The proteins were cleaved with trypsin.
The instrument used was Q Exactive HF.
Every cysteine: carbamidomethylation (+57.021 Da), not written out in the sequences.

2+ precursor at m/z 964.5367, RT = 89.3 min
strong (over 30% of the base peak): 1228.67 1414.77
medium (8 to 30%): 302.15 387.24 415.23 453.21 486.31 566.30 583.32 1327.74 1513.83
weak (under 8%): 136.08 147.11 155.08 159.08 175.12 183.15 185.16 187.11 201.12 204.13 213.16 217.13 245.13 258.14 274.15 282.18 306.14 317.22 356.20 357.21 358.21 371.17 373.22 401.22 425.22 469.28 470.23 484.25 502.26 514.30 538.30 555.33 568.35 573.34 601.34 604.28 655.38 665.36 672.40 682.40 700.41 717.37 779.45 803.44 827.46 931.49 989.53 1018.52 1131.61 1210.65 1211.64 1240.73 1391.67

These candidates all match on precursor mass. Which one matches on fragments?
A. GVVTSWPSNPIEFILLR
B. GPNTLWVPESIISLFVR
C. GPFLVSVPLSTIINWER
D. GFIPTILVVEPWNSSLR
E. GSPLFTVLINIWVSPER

Option: C; peptide: GPFLVSVPLSTIINWER.

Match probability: 0.99
Peak labels: 1228.67 is y10+, 1414.77 is y12+, 302.15 is b3+, 1513.83 is y13+, 415.23 is b4+, 387.24 is a4+, 583.32 is b6-H2O+, 486.31 is a5+, 1327.74 is y11+, 514.30 is b5+, 175.12 is y1+, 155.08 is b2+, 601.34 is b6+, 682.40 is b7-H2O+, 185.16 is internal-LV-CO, 779.45 is b8-H2O+, 358.21 is internal-PFL, 217.13 is internal-PF-CO, 1211.64 is y10-NH3+, 274.15 is a3+, 245.13 is internal-PF, 604.28 is y4+, 717.37 is y5+, 201.12 is internal-LS, 931.49 is y7+, 1131.61 is y9+, 1210.65 is y10-H2O+, 187.11 is internal-VS, 213.16 is internal-LV, 573.34 is a6+